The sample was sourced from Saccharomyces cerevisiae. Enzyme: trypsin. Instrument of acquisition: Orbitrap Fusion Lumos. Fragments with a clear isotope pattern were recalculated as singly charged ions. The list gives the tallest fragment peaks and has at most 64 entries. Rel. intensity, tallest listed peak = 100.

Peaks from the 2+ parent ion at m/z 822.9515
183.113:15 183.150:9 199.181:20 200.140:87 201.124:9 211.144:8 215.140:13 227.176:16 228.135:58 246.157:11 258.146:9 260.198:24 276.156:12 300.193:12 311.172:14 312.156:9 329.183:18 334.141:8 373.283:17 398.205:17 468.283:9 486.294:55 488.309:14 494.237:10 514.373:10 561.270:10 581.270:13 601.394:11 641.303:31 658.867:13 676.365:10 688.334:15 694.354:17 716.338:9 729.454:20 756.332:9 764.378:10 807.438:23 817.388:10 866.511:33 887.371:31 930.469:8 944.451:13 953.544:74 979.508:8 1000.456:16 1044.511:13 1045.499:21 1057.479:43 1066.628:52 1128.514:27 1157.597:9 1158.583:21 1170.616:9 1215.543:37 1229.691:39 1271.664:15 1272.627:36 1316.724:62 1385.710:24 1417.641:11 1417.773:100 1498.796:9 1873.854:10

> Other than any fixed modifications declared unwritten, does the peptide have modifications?
Negative.

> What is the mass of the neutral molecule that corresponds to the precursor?
1643.888 Da, which is the difference m/z − 1.00728 multiplied by 2.

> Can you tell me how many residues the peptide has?
Residue count: 14.

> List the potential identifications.
NLTSYLSHQIDLLK
Posterior probability: 99%

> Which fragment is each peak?
260.198 (y2), 373.283 (y3), 488.309 (y4), 601.394 (y5), 729.454 (y6), 866.511 (y7), 953.544 (y8), 1066.628 (y9), 1229.691 (y10), 1316.724 (y11), 658.867 (y11++), 1417.773 (y12), 228.135 (b2), 329.183 (b3), 1044.511 (b9), 1157.597 (b10), 1272.627 (b11), 1385.710 (b12), 1498.796 (b13), 311.172 (b3-H2O), 312.156 (b3-NH3), 398.205 (b4-H2O), 561.270 (b5-H2O), 200.140 (a2), 183.113 (int(LS-H2O)), 199.181 (int(LL-CO)), 201.124 (int(LS)), 215.140 (int(LT)), 227.176 (int(LL)), 494.237 (int(HQID))